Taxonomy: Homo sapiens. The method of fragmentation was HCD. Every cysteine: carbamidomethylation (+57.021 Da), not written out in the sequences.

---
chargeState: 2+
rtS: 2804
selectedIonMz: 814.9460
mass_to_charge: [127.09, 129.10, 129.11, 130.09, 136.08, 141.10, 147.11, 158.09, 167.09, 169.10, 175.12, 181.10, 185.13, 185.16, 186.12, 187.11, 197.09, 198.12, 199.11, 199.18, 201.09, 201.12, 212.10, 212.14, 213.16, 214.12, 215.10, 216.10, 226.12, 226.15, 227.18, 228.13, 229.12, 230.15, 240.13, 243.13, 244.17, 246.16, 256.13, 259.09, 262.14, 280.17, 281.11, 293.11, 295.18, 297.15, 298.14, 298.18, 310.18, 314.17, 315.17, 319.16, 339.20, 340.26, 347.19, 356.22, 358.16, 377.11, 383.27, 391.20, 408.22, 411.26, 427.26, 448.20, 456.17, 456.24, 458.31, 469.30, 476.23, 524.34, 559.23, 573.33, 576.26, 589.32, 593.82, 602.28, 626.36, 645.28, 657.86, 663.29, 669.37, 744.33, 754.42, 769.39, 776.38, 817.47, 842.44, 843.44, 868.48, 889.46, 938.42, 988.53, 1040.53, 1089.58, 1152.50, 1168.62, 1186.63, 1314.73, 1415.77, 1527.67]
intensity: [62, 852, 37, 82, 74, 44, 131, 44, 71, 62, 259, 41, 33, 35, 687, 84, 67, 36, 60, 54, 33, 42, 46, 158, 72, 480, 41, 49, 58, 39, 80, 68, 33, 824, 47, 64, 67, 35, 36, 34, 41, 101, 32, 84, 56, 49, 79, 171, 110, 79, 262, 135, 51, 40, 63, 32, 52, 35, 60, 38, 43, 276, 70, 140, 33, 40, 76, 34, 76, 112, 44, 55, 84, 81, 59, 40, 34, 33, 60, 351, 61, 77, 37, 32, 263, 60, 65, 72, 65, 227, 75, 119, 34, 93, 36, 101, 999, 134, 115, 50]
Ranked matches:
* NVTKPTVIISQEGDK (firm, 99%)
Mods: none
Chemical formula: C70H121N19O25
Share of listed intensity explained: 70%
Bond coverage: 13 of 14
Protein match: Fatty acid-binding protein, brain (FABP7, O15540)
Organism: Homo sapiens
Observed mass: 1627.877 Da
Identified fragments: y1 at 147.11, y2 at 262.14, y3 at 319.16, y4 at 448.20, y5 at 576.26, y6 at 663.29, y7 at 776.38, y8 at 889.46, y9 at 988.53, y10 at 1089.58, y11 at 1186.63, y11(2+) at 593.82, y12 at 1314.73, y12(2+) at 657.86, y13 at 1415.77, b2 at 214.12, b3 at 315.17, y1-H2O at 129.10, y1-NH3 at 130.09, y5-NH3 at 559.23, y6-H2O at 645.28, y11-H2O at 1168.62, b2-NH3 at 197.09, b3-H2O at 297.15, b3-NH3 at 298.14, a2 at 186.12, internal PT-H2O at 181.10, internal VI-CO at 185.16, internal PT at 199.11, internal II-CO at 199.18, internal VT at 201.12, internal TK-H2O at 212.14, internal VI at 213.16, internal SQ at 216.10, internal KP at 226.15, internal II at 227.18, internal TK at 230.15, internal PTV-H2O at 280.17, internal PTV at 298.18, internal PTVI at 411.26, internal PTVII at 524.34